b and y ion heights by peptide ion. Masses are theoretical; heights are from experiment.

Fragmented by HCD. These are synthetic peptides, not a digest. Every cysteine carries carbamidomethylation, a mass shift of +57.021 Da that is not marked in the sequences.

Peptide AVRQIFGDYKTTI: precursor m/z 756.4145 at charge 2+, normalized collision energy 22
171.11 14 b2
233.15 50 y2
327.21 48 b3
334.20 107 y3
455.27 15 b4
462.29 123 y4
525.77 27 b9^2
568.36 144 b5
589.82 185 b10^2
625.36 349 y5
640.34 999 b11^2
671.36 33 y11^2
690.87 768 b12^2
715.42 181 b6
772.45 47 b7
797.40 68 y7
887.47 515 b8
944.47 46 y8
1050.54 361 b9
1178.63 247 b10
1279.68 26 b11

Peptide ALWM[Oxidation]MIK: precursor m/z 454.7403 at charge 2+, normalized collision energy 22
147.11 84 y1
185.13 280 b2
260.20 26 y2
362.68 221 y5^2
371.21 15 b3
391.24 28 y3
419.22 158 y6^2
518.24 13 b4
538.27 97 y4
649.28 31 b5
724.35 999 y5
762.37 38 b6
837.44 42 y6

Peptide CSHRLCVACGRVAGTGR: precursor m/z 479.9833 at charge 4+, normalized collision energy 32
175.12 88 y1
248.07 31 b2
271.12 69 b4^2
327.66 37 b5^2
387.22 83 y8^2
390.21 63 y4
407.68 80 b6^2
457.21 33 b7^2
461.25 107 y5
467.24 270 y9^2
502.76 601 y10^2
511.60 298 y14^3
541.23 26 b4
552.29 295 y11^2
557.29 999 y15^3
560.32 92 y6
586.30 685 y16^3
632.31 199 y12^2
688.85 139 y13^2

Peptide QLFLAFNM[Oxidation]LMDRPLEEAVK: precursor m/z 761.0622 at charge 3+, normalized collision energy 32
147.11 625 y1
242.15 676 b2
246.18 262 y2
317.22 233 y3
389.22 512 b3
446.26 210 y4
471.27 109 y8^2
502.30 29 b4
575.30 36 y5
594.31 31 y10^2
724.37 186 y12^2
781.39 349 y13^2
785.44 137 y7
854.92 800 y14^2
890.44 999 y15^2
941.54 218 y8
946.98 498 y16^2
1020.52 679 y17^2
1056.57 95 y9

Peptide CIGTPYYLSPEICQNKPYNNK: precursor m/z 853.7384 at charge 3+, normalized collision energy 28
147.11 65 y1
261.16 66 y2
274.12 46 b2
331.14 28 b3
432.19 184 b4
583.27 32 y9^2
635.31 482 y5
639.82 71 y10^2
692.31 41 b6
704.34 29 y11^2
752.86 346 y12^2
763.41 53 y6
796.38 424 y13^2
852.92 333 y14^2
855.37 50 b7
877.45 74 y7
934.45 297 y15^2
1005.51 75 y8
1015.99 104 y16^2
1064.51 596 y17^2
1093.01 999 b18^2
1165.54 138 y9
1278.63 77 y10
1504.72 390 y12
1591.75 235 y13
1704.84 46 y14

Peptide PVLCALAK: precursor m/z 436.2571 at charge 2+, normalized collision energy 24
147.11 80 y1
197.13 393 b2
218.15 67 y2
310.21 56 b3
331.23 22 y3
338.20 7 y6^2
387.73 12 y7^2
402.27 39 y4
470.24 17 b4
541.28 59 b5
562.30 160 y5
654.36 48 b6
675.39 999 y6
725.40 26 b7
774.45 296 y7

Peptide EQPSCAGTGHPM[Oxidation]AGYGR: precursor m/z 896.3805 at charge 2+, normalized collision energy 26
232.14 26 y2
258.11 60 b2
452.23 25 y4
523.26 14 y5
673.26 12 b6
730.28 14 b7
767.35 254 y7
767.83 999 y15^2
831.33 9 b8
831.86 35 y16^2
888.35 33 b9
904.41 37 y8
961.43 47 y9
1025.41 158 b10
1062.48 13 y10
1119.50 77 y11
1190.54 38 y12
1340.54 15 b13
1350.57 13 y13
1437.60 9 y14
1534.65 59 y15

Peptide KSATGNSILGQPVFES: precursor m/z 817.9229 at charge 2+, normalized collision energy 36
106.05 69 y1
235.09 136 y2
287.17 50 b3
380.20 82 b8^2
382.16 330 y3
388.22 62 b4
436.75 82 b9^2
445.24 148 b5
465.26 80 b10^2
529.29 164 b11^2
559.28 84 b6
577.81 176 b12^2
578.28 750 y5
627.35 48 b13^2
646.32 181 b7
706.34 27 y6
759.40 562 b8
872.48 414 b9
929.51 147 b10
1057.56 999 b11
1253.68 148 b13